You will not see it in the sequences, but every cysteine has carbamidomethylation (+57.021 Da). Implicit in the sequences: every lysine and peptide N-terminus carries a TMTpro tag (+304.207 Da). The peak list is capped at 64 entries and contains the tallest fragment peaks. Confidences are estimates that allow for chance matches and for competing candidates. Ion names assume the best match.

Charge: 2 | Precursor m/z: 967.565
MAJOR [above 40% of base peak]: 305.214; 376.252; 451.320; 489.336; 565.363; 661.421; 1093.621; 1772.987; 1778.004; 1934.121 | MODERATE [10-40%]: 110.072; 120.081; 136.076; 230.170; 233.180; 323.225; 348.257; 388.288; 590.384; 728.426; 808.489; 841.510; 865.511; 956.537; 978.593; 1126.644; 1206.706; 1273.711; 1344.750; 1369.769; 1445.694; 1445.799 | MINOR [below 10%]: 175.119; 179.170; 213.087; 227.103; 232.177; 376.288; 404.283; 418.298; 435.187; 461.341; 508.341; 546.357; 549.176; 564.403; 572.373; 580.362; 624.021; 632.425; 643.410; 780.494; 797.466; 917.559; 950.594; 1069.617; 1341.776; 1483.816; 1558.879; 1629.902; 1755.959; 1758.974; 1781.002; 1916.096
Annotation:
1934.121,prec
376.252,b1
451.320,y1
1093.621,b8
489.336,b2
305.214,whole tag
565.363,y2
661.421,b4
841.510,y4
590.384,b3
728.426,y3
808.489,b5
1126.644,y7
1206.706,b9
956.537,y5
1273.711,y8
136.076,Y immonium
865.511,b6
1445.799,y10
120.081,F immonium
1344.750,y9
348.257,a1
1369.769,b10
978.593,b7
461.341,a2
643.410,b4-18
780.494,a5
1483.816,b11
1558.879,y11
1069.617,y6
572.373,b3-18
1341.776,a10
950.594,a7
Proposed peptides: {"AITAFGLDLYNK": "firm"}
PTMs: only the fixed ones | Backbone bonds with an ion: 11 of 11 | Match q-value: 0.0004 | Protein match: Leukocyte elastase inhibitor (LOC103052946, A0A9F2RA15) | Residues: 13-24 | Organism: Python bivittatus | Residues the ladder does not order: none

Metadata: The specimen is from Python bivittatus. Experimental condition: material: heart ventricle tissue; mixed: pooled feeding timepoints (TMT multiplex). The protease here was trypsin. Measurements were performed with Q Exactive HF-X as the instrument. Fragment peaks have been charge-reduced to 1+ wherever their charge could be determined.